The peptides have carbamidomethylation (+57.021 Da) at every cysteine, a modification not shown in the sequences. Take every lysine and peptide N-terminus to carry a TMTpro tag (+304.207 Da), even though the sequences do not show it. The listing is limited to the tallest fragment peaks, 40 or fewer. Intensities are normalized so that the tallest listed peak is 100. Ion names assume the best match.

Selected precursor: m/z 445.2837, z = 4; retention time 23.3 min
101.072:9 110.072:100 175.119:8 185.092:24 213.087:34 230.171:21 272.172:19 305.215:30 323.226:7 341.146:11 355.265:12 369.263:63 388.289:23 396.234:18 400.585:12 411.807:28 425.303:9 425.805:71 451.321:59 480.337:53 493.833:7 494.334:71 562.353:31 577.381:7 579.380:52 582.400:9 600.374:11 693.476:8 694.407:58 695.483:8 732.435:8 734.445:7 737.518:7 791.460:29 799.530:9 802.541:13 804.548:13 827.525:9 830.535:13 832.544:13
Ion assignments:
m/z 451.321: y1 +K
m/z 579.380: y2 +Q
m/z 694.407: y3 +D
m/z 791.460: y4 +P
m/z 396.234: y4 2+
m/z 737.518: b1 +K
m/z 369.263: b1 2+
m/z 425.805: b2 2+ +I
m/z 494.334: b3 2+ +H
m/z 600.374: b5 2+ +PD
m/z 400.585: b5 3+
m/z 562.353: y2-NH3
m/z 185.092: internal-PD-CO
m/z 213.087: internal-PD
m/z 341.146: internal-PDQ
m/z 101.072: immonium Q
m/z 110.072: immonium H
m/z 305.215: tag ion
ID: KIHPDQK
Confidence: confident, 99%
Also possible: n/a
Modifications: only the fixed ones | Elemental formula: C62[13C]21H139N15[15N]6O20 | Monoisotopic mass: 1777.1032 Da | Matched intensity: 69% | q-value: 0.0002 | Source protein: RNA-binding protein 34 (RBM34, P42696)

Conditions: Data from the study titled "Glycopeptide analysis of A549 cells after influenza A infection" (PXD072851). The sample: organism: Homo sapiens; influenza A virus; strain: A549; material: cells; fraction: F13. Proteolytic enzyme: trypsin. The fragmentation method was HCD.